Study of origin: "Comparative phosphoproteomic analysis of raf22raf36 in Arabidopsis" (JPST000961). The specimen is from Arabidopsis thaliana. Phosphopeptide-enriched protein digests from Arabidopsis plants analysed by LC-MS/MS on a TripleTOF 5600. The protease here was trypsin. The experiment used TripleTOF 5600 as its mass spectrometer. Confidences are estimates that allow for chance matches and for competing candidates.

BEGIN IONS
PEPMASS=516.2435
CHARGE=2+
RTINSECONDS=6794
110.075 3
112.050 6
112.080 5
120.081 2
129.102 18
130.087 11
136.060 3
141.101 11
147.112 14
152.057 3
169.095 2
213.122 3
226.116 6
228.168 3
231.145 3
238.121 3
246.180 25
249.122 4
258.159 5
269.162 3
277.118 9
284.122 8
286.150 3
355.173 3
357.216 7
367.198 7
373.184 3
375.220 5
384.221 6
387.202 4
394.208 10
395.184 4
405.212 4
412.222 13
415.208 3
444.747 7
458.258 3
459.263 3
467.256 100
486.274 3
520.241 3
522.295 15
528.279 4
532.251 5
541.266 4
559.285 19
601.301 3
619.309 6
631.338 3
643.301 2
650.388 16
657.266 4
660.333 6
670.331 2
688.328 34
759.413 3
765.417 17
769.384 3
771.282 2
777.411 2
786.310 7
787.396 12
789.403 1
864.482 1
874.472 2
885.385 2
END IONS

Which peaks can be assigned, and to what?
120.08: immonium F, 129.10: y1-H2O, 130.09: y1-NH3, 147.11: y1, 169.10: b2-H3PO4, 246.18: y2, 249.12: FE-CO internal, 277.12: FE internal, 284.12: b3-H3PO4, 357.22: y3-H2O, 375.22: y3, 387.20: KFE-H2O internal, 394.21: b7-H3PO4^2, 405.21: KFE internal, 412.22: b4-H3PO4, 467.26: precursor-H3PO4^2, 520.24: DKFE internal, 522.30: y4, 559.29: b5-H3PO4, 650.39: y5, 657.27: b5, 688.33: b6-H3PO4, 765.42: y6, 786.31: b6, 787.40: b7-H3PO4, 864.48: y7, 885.39: b7

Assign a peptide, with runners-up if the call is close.
S(ph)VDKFEVK
Certainty: 0.99
Other possibilities: none close